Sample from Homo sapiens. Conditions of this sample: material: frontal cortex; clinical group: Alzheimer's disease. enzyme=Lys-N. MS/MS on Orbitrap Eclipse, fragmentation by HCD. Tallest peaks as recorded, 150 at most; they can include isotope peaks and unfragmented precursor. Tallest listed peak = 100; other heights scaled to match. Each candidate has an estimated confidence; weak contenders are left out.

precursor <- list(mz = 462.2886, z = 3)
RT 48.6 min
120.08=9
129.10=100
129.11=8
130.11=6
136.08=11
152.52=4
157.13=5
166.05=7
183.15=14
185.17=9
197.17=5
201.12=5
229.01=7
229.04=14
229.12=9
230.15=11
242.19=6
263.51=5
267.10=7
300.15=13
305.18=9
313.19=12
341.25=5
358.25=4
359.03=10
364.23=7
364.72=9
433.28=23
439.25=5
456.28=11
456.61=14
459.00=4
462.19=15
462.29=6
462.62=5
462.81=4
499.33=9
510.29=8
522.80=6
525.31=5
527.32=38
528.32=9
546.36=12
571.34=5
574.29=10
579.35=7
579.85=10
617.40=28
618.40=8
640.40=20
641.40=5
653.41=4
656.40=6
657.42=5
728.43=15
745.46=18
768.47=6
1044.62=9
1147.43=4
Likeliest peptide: KVLDALQAIKTKG
How sure: high
Cleavages seen: 9 of 12 | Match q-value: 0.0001 | Species: Homo sapiens | Order not shown by the fragments: K1-V2, T11-G13
Explained peaks:
201.12  internal-LD-28
229.12  internal-LD
230.15  internal-KT
242.19  internal-IK
300.15  internal-LDA
305.18  y3
313.19  internal-ALQ
341.25  b3
358.25  internal-KTK
364.23  y7-18(2+)
364.72  y7-17(2+)
433.28  y4
439.25  b4-17
456.28  b4
456.61  p-17(3+)
462.29  p(3+)
462.62  p(3+) isotope
510.29  b5-17
522.80  y10(2+)
527.32  b5
528.32  b5 isotope
546.36  y5
579.35  y11(2+)
617.40  y6
618.40  y6 isotope
640.40  b6
641.40  b6 isotope
728.43  y7-17
745.46  y7
768.47  b7
1044.62  y10